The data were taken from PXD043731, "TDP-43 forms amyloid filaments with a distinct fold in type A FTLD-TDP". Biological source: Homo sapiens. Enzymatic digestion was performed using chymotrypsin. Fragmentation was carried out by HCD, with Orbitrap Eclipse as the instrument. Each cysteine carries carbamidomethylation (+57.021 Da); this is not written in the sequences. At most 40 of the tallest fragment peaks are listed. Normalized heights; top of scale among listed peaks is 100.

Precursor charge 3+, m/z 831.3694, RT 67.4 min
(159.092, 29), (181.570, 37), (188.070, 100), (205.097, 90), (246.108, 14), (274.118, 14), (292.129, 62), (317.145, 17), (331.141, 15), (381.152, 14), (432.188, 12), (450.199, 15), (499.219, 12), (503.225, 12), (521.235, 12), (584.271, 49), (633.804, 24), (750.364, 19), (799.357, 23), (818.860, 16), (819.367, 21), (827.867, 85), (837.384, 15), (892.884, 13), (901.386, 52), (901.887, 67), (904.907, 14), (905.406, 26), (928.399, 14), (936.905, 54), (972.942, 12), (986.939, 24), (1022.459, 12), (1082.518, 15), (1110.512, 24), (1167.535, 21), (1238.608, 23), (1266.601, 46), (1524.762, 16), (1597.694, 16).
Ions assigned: 205.097 (y1 +W) | 292.129 (y2 +S) | 450.199 (y4 +TG) | 521.235 (y5 +A) | 381.152 (b4) | 750.364 (b7 +NRV) | 499.219 (b9++ +SC) | 1110.512 (b10 +L) | 1167.535 (b11 +G) | 584.271 (b11++) | 1266.601 (b12 +V) | 633.804 (b12++) | 1597.694 (b15 +TDD) | 799.357 (b15++) | 827.867 (b16++ +G) | 901.386 (b17++ +M[Oxidation]) | 936.905 (b18++ +A) | 274.118 (y2-H2O) | 331.141 (y3-H2O) | 432.188 (y4-H2O) | 503.225 (y5-H2O) | 317.145 (b6-H2O++) | 818.860 (b16-H2O++) | 1082.518 (a10) | 1238.608 (a12) | 246.108 (TGS internal) | 159.092 (Imm-W) | 819.367 (b16-H2O++ 13C) | 901.887 (b17++ 13C)
Possible peptides: {"AGHDNRVSCLGVTDDGM[Oxidation]AVATGSW": "secure, 99%"}
Mods: oxidation on M17
Calculated mass: 2491.0856 Da
Error: +0.3 ppm
Share of listed intensity explained: 75%
Bonds covered: 14 of 23
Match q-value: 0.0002
Measured neutral mass: 2491.086 Da
Residues the ladder does not order: A1-D4, N5-V7, S8-C9, T13-D15, T21-G22